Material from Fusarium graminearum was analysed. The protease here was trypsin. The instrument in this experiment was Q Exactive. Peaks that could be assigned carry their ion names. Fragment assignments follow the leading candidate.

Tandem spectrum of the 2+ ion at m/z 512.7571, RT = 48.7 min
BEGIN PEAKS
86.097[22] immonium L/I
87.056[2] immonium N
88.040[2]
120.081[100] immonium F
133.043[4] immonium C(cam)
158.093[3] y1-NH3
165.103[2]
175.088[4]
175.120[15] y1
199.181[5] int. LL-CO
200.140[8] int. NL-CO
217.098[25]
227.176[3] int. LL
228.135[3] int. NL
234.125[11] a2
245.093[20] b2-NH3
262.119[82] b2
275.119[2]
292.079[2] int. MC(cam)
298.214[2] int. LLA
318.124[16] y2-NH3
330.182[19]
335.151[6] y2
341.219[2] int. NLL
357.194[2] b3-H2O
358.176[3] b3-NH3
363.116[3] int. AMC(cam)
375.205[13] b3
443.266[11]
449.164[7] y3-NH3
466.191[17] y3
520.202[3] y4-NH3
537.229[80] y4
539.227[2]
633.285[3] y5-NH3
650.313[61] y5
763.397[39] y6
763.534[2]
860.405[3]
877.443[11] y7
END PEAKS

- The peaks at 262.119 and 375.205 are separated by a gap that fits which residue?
  A gap of 113.086 fits leucine or isoleucine (L/I), residue mass 113.084.

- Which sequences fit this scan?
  {"FNLLAMC(cam)R": "99%"}

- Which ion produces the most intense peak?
  That's immonium F at m/z 120.081, in other words the immonium ion of phenylalanine.

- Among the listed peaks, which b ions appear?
  b2 and b3.

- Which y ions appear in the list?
  y1, y2, y3, y4, y5, y6 and y7.